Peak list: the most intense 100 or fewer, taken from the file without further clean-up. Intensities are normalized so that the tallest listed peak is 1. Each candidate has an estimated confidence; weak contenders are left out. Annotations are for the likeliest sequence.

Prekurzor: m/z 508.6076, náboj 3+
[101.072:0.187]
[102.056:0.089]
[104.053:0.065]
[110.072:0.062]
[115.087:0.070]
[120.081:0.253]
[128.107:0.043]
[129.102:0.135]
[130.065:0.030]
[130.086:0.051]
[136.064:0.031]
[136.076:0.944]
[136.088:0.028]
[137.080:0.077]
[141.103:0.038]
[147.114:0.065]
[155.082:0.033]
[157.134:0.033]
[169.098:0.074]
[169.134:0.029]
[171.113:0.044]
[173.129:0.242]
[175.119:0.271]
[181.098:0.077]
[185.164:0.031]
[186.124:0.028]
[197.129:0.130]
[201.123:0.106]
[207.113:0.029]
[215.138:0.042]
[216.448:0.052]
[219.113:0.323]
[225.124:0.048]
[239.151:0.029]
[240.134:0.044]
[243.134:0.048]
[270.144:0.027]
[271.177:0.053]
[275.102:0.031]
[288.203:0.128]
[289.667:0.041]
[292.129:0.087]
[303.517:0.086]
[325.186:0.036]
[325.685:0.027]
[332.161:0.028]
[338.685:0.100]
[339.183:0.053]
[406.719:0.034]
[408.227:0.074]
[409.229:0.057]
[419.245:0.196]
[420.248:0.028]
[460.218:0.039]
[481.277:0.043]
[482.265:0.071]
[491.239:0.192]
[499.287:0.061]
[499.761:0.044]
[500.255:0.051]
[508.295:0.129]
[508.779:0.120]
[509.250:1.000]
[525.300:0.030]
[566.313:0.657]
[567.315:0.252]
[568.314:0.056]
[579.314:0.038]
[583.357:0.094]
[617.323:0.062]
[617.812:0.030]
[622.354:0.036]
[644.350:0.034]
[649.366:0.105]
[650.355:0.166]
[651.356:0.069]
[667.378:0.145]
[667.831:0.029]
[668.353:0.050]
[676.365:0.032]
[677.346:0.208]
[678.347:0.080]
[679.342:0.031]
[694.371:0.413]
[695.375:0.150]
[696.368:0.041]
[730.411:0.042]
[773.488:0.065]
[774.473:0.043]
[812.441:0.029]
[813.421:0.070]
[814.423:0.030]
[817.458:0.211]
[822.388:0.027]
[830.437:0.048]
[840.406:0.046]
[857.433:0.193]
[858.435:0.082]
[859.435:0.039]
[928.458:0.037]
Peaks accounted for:
175.12  y1
288.20  y2
419.25  y3
566.31  y4
694.37  y5
857.43  y6
499.29  b4
667.38  b6
830.44  b7
271.18  y2-NH3
677.35  y5-NH3
840.41  y6-NH3
239.15  b2-H2O
240.13  b2-NH3
481.28  b4-H2O
482.27  b4-NH3
579.31  b5-NH3
289.67  b5-H2O^2
649.37  b6-H2O
650.36  b6-NH3
325.19  b6-H2O^2
812.44  b7-H2O
813.42  b7-NH3
406.72  b7-H2O^2
101.07  a1
141.10  int(PA-CO)
169.10  int(PA)
215.14  int(LE-CO)
225.12  int(LE-H2O)
243.13  int(LE)
292.13  int(YQ)
332.16  int(PAY)
460.22  int(PAYQ)
102.06  imm(E)
104.05  imm(M)
120.08  imm(F)
136.08  imm(Y)
137.08  imm(Y) 13C
325.69  b6-H2O^2 13C
420.25  y3 13C
567.32  y4 13C
568.31  y4 13C2
651.36  b6-NH3 13C
678.35  y5-NH3 13C
695.38  y5 13C
814.42  b7-NH3 13C
858.44  y6 13C
859.44  y6 13C2
ID: QKLEPAYQFMLR
Reliability: 99%
Modified residues: none; Chemical formula: C70H110N18O18S; Monoisotopic mass: 1522.7966 Da; Share of listed intensity explained: 57%; Bonds covered: 7 of 11; Neutral mass: 1522.801 Da

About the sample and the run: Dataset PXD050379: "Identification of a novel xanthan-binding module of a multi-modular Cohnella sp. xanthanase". Taxon: Cohnella sp. Experimental condition: strain: 56 VKM B-36720; genome: JAZDQE000000000; material: culture supernatant (secretome); extract: in-gel tryptic digest. The protease here was trypsin. The spectra come from Q Exactive HF, and fragmentation was by HCD.